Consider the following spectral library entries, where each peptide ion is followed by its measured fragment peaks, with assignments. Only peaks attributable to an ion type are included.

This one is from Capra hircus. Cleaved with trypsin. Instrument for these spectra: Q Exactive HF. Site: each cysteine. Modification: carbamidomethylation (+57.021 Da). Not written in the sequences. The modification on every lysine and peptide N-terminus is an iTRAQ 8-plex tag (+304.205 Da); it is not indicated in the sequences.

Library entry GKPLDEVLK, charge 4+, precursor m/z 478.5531
102.055[1649] imm(E)
282.702[406] y2^2
305.208[1858] intact tag
362.228[1566] b1
397.766[9999] b2^2
451.314[7416] y1
455.208[419] internal PLDE
502.836[1022] b4^2
560.347[5966] b5^2
564.400[3186] y2
624.873[2464] b6^2
Conf.: firm

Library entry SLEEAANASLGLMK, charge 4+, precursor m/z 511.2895
102.055[5595] imm(E)
104.053[4001] imm(M)
158.093[818] internal AN-28
186.087[2365] internal AN
241.082[636] internal EE-18
259.093[815] internal EE
291.683[548] y2^2
305.209[1826] intact tag
392.240[4238] b1
451.314[9999] y1
477.330[931] a2
487.316[1235] b2-18
505.325[3877] b2
582.354[3672] y2
606.377[551] a3
634.366[3449] b3
735.409[532] a4
752.462[1488] y4
763.409[3879] b4
834.447[2385] b5
905.477[1848] b6
Conf.: firm

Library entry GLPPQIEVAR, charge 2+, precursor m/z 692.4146
112.087[432] imm(R-17)
158.093[479] y1-17
175.119[3078] y1
226.119[1098] internal PQ
246.158[509] y2
305.210[948] intact tag
323.171[1692] internal PPQ
345.223[1305] y3
362.229[8323] b1
406.735[489] y7^2
436.254[941] internal LPPQ
447.318[3469] a2
455.263[699] y8^2
468.245[815] internal PQIE
474.264[440] y4
475.315[3597] b2
565.294[1876] internal PPQIE
587.347[772] y5
664.365[1220] internal PPQIEV
797.477[756] b5
812.461[2013] y7
891.499[480] y8-18
892.491[2246] y8-17
909.515[9999] y8
1022.591[1067] y9
Conf.: firm

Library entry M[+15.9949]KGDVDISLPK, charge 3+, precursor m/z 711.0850
274.687[2069] y2^2
305.208[2117] intact tag
451.314[3922] y1
452.243[894] b1
528.799[2246] b4^2
548.366[9999] y2
635.845[4343] b6^2
689.758[597] prec-64^3
692.389[744] b7^2
726.895[1033] b8-18^2
735.904[670] b8^2
748.479[865] y4
861.570[544] y5
Conf.: firm